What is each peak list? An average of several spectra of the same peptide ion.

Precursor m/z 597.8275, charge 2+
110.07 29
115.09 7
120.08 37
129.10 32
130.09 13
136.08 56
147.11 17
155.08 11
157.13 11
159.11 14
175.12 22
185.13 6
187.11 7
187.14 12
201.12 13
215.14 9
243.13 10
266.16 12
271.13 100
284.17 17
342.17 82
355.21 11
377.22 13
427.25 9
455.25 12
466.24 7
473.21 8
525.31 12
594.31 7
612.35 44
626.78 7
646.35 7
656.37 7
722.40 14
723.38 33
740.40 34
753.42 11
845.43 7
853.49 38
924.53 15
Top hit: [Formyl]-ELALQSGLAHK
Confidence in the match: 99%
Next best: nothing close
Modified residues: formylation on the N-terminus; Formula: C52H87N15O17; Calculated mass: 1193.6404 Da; Intensity explained: 68%; Source protein: Pyruvate kinase I (pykF, P0AD61); Location: 435-445; Species: Escherichia coli
Assignments:
110.07 29 H immonium
115.09 7 ?
120.08 37 ?
129.10 32 y1-H2O
130.09 13 y1-NH3
136.08 56 ?
147.11 17 y1
155.08 11 ?
157.13 11 LA-CO internal
159.11 14 ?
175.12 22 ?
185.13 6 LA internal
187.11 7 ?
187.14 12 ?
201.12 13 ?
215.14 9 ?
243.13 10 a2
266.16 12 y2-H2O
271.13 100 b2
284.17 17 y2
342.17 82 b3
355.21 11 y3
377.22 13 ?
427.25 9 y8 2+
455.25 12 b4
466.24 7 ?
473.21 8 ?
525.31 12 y5
594.31 7 ?
612.35 44 y6
626.78 7 ?
646.35 7 ?
656.37 7 ?
722.40 14 y7-H2O
723.38 33 y7-NH3
740.40 34 y7
753.42 11 ?
845.43 7 ?
853.49 38 y8
924.53 15 y9

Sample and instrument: organism=Escherichia coli. Which fragmentation method? HCD.